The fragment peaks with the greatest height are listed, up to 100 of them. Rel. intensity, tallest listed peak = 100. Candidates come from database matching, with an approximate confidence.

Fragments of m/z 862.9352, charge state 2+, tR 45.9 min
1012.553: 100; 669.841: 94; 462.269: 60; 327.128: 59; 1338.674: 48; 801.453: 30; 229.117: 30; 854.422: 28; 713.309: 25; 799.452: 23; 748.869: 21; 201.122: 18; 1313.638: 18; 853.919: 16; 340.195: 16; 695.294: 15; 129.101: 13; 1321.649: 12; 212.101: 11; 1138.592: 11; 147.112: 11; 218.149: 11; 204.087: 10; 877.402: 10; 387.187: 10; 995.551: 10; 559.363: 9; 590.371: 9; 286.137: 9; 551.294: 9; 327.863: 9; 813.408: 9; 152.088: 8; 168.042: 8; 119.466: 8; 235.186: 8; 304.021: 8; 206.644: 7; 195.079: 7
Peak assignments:
147.112: y1 +K
218.149: y2 +A
462.269: y4 +PF
590.371: y5 +K
801.453: y7 +PN
1012.553: y9 +PN
1338.674: y12 +PND
669.841: y12^2
748.869: y14^2 +GT
229.117: b2 +VE
286.137: b3 +G
387.187: b4 +T
713.309: b7 +PND
129.101: y1-H2O
1321.649: y12-NH3
695.294: b7-H2O
201.122: a2
853.919: parent-H2O^2
854.422: parent-NH3^2
212.101: int. PN
327.128: int. PND
340.195: int. PNK
551.294: int. PNPNK
Proposed peptide: VEGTPNDPNPNKPFAK [0.99]
Chemical formula: C76H117N21O25; Theoretical neutral mass: 1723.8529 Da; Precursor mass error: +1.7 ppm; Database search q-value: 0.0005; Neutral mass: 1723.856 Da; Residues the ladder does not order: V1-E2, P5-D7, P8-N9, P10-N11, P13-F14

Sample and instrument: The sample was digested using trypsin. Instrument = Q Exactive HF; fragmentation = HCD.